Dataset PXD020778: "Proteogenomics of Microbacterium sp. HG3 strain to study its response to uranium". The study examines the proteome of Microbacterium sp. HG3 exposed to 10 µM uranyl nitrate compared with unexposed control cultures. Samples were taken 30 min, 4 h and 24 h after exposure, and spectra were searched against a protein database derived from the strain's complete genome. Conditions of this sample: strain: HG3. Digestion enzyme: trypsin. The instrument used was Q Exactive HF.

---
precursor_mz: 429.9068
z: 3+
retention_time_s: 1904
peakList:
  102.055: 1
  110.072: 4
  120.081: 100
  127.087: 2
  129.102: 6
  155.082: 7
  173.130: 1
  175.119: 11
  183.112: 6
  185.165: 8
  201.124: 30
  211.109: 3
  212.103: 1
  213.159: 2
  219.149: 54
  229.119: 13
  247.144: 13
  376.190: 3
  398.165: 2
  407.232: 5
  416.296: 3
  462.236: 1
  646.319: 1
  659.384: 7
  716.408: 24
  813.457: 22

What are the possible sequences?
1. FVEVPGGGEIKR - very strong

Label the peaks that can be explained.
- immonium E, 102.055
- immonium F, 120.081
- int. PG-CO, 127.087
- int. PG, 155.082
- y1, 175.119
- int. VE-CO, 201.124
- int. VE-H2O, 211.109
- int. PGG, 212.103
- a2, 219.149
- int. VE, 229.119
- b2, 247.144
- b3, 376.190
- int. PGGGE, 398.165
- y8^2+, 407.232
- y3, 416.296
- y6, 659.384
- y7, 716.408
- y8, 813.457

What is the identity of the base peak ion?
The peak at m/z 120.081 belongs to immonium F, i.e. the immonium ion of phenylalanine.